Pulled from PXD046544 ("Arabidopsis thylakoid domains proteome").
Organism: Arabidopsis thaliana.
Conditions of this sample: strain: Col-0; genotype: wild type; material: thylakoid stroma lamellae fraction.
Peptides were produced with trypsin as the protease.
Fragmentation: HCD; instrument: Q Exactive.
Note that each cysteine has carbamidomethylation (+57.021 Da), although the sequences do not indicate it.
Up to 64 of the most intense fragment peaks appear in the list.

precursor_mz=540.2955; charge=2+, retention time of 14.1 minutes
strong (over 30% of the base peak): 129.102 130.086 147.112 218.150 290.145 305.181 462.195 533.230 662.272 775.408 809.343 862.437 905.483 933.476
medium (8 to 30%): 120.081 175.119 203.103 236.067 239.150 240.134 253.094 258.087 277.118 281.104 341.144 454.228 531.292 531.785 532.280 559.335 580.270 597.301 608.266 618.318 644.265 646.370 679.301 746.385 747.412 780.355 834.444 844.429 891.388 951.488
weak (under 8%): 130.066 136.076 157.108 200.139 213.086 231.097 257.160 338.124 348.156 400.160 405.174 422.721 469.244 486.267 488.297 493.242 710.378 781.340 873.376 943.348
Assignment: RLFAASESAK, 99%
Monoisotopic mass: 1078.5771 Da | Precursor error: -0.6 ppm | Matched intensity: 46% | Cleavages seen: 6 of 9 | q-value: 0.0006
Interpreted peaks:
  129.102 y1-H2O
  147.112 y1
  218.150 y2
  775.408 b7
  933.476 b9
  905.483 a9
  862.437 b8
  130.086 y1-NH3
  305.181 y3
  531.785 precursor-NH3^2+
  844.429 b8-H2O
  120.081 F immonium
  559.335 b5
  646.370 b6
  747.412 a7
  531.292 precursor-H2O^2+
  834.444 a8
  488.297 b4
  200.139 y2-H2O
  422.721 b8-H2O^2+